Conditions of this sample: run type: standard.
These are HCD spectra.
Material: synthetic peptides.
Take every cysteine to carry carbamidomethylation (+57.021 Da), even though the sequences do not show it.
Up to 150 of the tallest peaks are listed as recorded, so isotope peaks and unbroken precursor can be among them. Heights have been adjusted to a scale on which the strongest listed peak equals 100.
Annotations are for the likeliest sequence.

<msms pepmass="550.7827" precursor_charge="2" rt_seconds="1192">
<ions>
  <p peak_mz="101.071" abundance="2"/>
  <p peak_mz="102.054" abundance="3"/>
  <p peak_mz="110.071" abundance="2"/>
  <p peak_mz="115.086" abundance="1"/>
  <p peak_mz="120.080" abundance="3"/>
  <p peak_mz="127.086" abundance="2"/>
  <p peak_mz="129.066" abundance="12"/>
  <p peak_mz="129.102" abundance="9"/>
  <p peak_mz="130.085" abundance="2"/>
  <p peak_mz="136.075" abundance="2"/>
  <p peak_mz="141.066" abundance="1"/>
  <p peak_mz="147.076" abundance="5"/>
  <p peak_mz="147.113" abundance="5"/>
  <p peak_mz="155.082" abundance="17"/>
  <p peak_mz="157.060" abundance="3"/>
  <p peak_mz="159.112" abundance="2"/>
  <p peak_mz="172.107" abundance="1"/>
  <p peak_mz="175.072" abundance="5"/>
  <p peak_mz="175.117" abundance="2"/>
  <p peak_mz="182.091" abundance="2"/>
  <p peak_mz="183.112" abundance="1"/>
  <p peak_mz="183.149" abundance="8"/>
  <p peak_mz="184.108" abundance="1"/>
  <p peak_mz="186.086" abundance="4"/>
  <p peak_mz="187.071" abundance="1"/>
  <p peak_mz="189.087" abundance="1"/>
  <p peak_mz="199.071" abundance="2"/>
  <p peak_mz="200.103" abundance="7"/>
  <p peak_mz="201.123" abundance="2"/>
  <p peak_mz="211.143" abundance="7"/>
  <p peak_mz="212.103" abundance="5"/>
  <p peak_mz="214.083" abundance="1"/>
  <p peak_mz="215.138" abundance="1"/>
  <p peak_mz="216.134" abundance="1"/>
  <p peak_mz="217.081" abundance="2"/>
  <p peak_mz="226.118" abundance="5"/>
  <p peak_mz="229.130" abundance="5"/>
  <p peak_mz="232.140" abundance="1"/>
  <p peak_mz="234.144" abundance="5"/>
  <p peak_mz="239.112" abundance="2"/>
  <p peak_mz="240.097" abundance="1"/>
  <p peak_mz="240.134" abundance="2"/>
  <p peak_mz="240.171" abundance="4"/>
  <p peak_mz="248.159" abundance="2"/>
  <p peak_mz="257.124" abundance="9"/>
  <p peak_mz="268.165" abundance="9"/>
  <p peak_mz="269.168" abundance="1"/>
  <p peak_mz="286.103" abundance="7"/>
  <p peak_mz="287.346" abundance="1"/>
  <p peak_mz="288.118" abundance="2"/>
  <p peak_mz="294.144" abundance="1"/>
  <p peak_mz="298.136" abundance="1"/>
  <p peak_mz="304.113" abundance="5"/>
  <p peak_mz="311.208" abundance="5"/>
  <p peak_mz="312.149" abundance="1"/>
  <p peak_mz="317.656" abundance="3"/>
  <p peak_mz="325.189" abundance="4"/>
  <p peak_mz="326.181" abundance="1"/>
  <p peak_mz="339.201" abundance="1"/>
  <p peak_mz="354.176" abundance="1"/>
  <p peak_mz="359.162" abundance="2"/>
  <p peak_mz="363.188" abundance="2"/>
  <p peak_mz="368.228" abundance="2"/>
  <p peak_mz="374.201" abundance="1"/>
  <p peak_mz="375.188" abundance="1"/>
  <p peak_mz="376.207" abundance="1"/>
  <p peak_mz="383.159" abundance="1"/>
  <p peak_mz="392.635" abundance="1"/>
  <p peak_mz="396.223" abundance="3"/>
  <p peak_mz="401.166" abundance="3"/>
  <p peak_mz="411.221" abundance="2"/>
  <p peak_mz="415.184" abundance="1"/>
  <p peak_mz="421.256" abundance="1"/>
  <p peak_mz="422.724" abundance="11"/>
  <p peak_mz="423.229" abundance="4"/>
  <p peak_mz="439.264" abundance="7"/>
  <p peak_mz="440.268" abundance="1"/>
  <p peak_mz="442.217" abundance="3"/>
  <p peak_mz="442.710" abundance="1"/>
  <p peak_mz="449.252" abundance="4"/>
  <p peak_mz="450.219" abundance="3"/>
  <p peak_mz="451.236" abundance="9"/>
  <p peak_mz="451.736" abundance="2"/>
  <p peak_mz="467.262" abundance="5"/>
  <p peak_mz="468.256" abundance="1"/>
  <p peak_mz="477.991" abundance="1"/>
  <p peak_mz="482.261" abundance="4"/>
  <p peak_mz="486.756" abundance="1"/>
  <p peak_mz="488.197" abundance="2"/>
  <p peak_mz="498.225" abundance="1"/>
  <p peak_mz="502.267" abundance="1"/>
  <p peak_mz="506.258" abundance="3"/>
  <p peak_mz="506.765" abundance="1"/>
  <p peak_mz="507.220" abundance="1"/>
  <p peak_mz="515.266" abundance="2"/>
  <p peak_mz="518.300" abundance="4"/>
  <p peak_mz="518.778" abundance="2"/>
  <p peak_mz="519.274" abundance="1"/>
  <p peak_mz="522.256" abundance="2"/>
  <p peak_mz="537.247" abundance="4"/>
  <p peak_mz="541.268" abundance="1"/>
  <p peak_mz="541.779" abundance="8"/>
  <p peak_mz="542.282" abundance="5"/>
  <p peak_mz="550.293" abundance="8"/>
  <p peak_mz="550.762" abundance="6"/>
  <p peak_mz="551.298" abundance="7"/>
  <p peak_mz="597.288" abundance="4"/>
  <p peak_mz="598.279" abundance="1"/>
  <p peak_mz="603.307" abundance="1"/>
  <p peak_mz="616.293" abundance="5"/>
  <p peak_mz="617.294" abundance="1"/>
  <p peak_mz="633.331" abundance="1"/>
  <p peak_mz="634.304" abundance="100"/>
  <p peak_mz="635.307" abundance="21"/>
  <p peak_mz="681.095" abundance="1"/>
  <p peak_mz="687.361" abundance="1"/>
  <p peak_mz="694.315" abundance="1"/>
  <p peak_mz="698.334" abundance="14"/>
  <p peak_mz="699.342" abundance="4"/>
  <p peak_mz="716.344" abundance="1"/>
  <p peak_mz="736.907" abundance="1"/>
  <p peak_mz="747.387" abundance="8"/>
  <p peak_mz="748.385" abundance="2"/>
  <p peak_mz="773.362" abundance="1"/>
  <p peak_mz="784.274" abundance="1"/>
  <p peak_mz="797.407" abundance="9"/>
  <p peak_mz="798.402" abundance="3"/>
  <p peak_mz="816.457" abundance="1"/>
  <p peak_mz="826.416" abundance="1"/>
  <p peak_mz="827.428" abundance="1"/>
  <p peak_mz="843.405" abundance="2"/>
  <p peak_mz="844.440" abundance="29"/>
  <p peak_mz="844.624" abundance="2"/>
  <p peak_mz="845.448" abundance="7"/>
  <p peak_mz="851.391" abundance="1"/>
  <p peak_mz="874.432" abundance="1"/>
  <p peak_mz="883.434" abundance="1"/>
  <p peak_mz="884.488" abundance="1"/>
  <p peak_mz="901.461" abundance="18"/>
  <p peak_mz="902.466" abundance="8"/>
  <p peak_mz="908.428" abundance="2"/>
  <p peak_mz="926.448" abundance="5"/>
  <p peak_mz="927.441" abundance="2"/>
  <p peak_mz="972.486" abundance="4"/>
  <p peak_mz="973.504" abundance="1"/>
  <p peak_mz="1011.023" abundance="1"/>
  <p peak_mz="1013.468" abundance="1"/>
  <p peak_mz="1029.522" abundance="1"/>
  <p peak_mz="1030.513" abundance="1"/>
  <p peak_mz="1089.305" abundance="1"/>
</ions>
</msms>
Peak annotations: y1 at 147.113 | y2 at 234.144 | y3 at 363.188 | y4 at 450.219 | y5 at 537.247 | y6 at 634.304 | y6^2+ at 317.656 | y7 at 747.387 | y7^2+ at 374.201 | y8 at 844.440 | y8^2+ at 422.724 | y9 at 901.461 | y9^2+ at 451.236 | y10^2+ at 486.756 | y11 at 1029.522 | y11^2+ at 515.266 | b2 at 129.066 | b3 at 200.103 | b4 at 257.124 | b5 at 354.176 | b6 at 467.262 | y1-H2O at 129.102 | y1-NH3 at 130.085 | y2-H2O at 216.134 | y6-H2O at 616.293 | y11-H2O^2+ at 506.258 | b3-H2O at 182.091 | b4-H2O at 239.112 | b6-H2O at 449.252 | b8-H2O at 633.331 | a2 at 101.071 | a3 at 172.107 | a4 at 229.130 | a5 at 326.181 | a6 at 439.264 | p-H2O^2+ at 541.779 | GP-CO internal at 127.086 | SS-CO internal at 147.076 | GP internal at 155.082 | SS-H2O internal at 157.060 | SS internal at 175.072 | PL-CO internal at 183.149 | GAG internal at 186.086 | SE-CO internal at 189.087 | SE-H2O internal at 199.071 | PL internal at 211.143 | SE internal at 217.081 | AGP internal at 226.118 | GPL internal at 268.165 | SSE-H2O internal at 286.103 | SSE internal at 304.113 | AGPL internal at 339.201 | PSSE internal at 401.166 | PLPSS internal at 482.261 | PSSES internal at 488.197 | imm E at 102.054 | GPL internal 13C at 269.168 | y8^2+ 13C at 423.229 | a6 13C at 440.268 | y9^2+ 13C at 451.736 | p-H2O^2+ 13C at 542.282 | y6-H2O 13C at 617.294 | y6 13C at 635.307 | y7 13C at 748.385 | y8 13C at 845.448 | y9 13C at 902.466
Best candidate: AGAGPLPSSESK, confident
Modifications: none
Monoisotopic mass: 1099.5510 Da
Cleavages seen: 11 of 11